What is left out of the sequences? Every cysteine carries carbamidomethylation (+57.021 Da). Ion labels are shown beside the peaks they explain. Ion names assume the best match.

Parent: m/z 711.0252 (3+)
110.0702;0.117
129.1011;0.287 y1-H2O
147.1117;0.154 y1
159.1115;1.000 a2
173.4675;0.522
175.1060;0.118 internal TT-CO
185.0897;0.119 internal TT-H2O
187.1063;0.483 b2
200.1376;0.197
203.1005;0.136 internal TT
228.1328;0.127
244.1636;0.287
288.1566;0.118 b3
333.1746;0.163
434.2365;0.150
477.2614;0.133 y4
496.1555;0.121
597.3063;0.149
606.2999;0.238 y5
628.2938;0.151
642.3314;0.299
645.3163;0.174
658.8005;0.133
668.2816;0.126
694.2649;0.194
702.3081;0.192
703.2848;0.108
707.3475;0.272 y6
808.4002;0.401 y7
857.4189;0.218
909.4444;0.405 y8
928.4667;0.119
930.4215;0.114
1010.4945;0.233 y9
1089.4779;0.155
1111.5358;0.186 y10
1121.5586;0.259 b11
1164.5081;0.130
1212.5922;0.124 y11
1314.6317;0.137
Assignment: SVTSTQTITTTTTTTETTQK (99%)
PTMs: none; Formula: C86H151N23O39; Share of listed intensity explained: 53%; Bond coverage: 11 of 19; Stretches of unproven order: S1-V2, S4-T9, T17-Q19

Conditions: The biological source of the sample is Labeo rohita. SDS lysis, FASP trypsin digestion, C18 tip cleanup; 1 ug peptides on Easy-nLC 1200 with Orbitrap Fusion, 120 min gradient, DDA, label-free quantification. Sample details: material: intestine tissue; treatment: vehicle (PBS injection); time: 48 hours post infection. The digestion used trypsin. Mass spectrometer Orbitrap Fusion, fragmentation HCD.